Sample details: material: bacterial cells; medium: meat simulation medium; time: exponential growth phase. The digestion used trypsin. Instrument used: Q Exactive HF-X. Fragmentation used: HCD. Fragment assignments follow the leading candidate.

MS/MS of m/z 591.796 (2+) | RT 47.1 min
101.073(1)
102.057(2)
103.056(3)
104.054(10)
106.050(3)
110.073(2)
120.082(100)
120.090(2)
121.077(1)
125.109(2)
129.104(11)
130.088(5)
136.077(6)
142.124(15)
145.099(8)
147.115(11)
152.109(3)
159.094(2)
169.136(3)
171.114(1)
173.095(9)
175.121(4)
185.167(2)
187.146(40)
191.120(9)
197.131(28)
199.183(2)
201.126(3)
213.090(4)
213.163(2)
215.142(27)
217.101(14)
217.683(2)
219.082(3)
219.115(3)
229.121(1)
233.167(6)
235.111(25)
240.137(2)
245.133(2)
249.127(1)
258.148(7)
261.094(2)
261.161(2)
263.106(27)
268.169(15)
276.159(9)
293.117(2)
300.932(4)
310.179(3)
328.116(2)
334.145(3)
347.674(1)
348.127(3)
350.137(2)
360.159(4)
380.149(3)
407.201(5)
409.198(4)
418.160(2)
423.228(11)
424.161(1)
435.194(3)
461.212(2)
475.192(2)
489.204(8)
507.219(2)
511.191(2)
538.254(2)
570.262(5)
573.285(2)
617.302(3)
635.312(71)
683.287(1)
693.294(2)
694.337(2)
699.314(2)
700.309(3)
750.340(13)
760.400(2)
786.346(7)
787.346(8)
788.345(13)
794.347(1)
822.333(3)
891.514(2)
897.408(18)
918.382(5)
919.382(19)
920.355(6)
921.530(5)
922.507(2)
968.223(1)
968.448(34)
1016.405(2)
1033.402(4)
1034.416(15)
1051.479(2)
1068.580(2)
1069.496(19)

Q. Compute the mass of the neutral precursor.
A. Taking the proton mass 1.00728 off the m/z and then multiplying by 2 gives 1181.577 Da.

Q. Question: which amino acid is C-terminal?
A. The residue is lysine (K).

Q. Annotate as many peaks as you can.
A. [(147.115, "y1"), (276.159, "y2"), (423.228, "y3"), (538.254, "y4"), (635.312, "y5"), (750.340, "y6"), (897.408, "y7"), (968.448, "y8"), (1069.496, "y9"), (215.142, "b2"), (129.104, "y1-18"), (130.088, "y1-17"), (258.148, "y2-18"), (617.302, "y5-18"), (1051.479, "y9-18"), (197.131, "b2-18"), (268.169, "b3-18"), (187.146, "a2"), (145.099, "internal TA-28"), (173.095, "internal TA"), (191.120, "internal AF-28"), (213.090, "internal DP"), (219.115, "internal AF"), (235.111, "internal FD-28"), (263.106, "internal FD"), (328.116, "internal DPD"), (334.145, "internal AFD"), (360.159, "internal FDP"), (435.194, "internal TAFD"), (489.204, "internal PDFE"), (102.057, "immonium E"), (120.082, "immonium F")]

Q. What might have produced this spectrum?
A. ITAFDPDFEK
Estimated probability: 0.99

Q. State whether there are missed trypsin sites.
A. No, none.

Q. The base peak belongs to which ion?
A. Peak at m/z 120.082, assigned immonium F: the immonium ion of phenylalanine.